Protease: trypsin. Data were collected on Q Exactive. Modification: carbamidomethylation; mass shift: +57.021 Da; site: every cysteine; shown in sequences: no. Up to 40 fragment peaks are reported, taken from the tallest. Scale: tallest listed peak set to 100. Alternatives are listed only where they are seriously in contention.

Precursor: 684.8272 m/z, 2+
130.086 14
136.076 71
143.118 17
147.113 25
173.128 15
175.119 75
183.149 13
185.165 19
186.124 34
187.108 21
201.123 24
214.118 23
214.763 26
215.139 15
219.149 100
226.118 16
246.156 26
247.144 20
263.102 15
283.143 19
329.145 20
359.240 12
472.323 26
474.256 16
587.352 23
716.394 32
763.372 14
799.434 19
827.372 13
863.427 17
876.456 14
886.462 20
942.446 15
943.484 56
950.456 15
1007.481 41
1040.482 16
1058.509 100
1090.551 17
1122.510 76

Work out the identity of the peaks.
m/z 175.12: y1+
m/z 246.16: y2+
m/z 359.24: y3+
m/z 472.32: y4+
m/z 587.35: y5+
m/z 716.39: y6+
m/z 863.43: y7+
m/z 950.46: y8+
m/z 1007.48: y9+
m/z 1122.51: y10+
m/z 247.14: b2+
m/z 799.43: y7-CH4SO+
m/z 886.46: y8-CH4SO+
m/z 943.48: y9-CH4SO+
m/z 1058.51: y10-CH4SO+
m/z 219.15: a2+
m/z 263.10: int FD

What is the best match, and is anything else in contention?
VFDGSM[Oxidation]EDLLAR (very high, 99%)